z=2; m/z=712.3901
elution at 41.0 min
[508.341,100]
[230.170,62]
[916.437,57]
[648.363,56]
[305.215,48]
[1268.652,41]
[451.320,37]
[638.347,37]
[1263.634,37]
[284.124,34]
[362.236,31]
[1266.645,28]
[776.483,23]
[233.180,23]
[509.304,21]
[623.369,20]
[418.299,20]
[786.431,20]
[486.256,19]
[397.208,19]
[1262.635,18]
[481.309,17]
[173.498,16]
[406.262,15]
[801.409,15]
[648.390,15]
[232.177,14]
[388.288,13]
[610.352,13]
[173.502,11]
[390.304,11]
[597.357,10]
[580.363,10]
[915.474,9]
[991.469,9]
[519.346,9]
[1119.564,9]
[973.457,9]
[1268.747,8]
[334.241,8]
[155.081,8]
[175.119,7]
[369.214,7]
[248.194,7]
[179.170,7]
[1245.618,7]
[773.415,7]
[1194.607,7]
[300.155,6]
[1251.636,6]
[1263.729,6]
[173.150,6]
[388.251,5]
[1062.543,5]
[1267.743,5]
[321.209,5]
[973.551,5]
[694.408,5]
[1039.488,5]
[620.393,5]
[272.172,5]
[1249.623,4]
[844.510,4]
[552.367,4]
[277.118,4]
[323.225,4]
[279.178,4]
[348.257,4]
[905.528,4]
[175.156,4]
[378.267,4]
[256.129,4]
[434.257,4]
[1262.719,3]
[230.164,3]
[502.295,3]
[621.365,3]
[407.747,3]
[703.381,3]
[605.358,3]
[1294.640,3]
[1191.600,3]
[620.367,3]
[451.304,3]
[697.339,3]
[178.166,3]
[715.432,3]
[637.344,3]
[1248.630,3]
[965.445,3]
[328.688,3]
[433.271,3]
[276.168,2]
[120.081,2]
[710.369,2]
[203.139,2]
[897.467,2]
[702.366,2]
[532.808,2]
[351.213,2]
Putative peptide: (tmtpro)-GFEYDGK(tmtpro) (prob. 99%)
Monoisotopic mass: 1422.7640 Da
Error: +1.1 ppm
Source protein: Neurolysin, mitochondrial (Nln, P42676)
Protein positions: 349-355
Ion assignments: 120.081 [F immonium], 305.215 [cleaved tag], 334.241 [a_1], 362.236 [b_1], 451.320 [y_1], 481.309 [a_2], 508.341 [y_2], 509.304 [b_2], 605.358 [y_3-H2O], 610.352 [a_3], 623.369 [y_3], 638.347 [b_3], 703.381 [prec-H2O^2+], 773.415 [a_4], 786.431 [y_4], 801.409 [b_4], 897.467 [y_5-H2O], 915.474 [y_5], 916.437 [b_5], 973.457 [b_6], 1062.543 [y_6]

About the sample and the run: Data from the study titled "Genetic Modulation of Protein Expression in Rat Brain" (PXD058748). The sample derives from Rattus norvegicus. Digest: trypsin. Instrument: Orbitrap Fusion, HCD.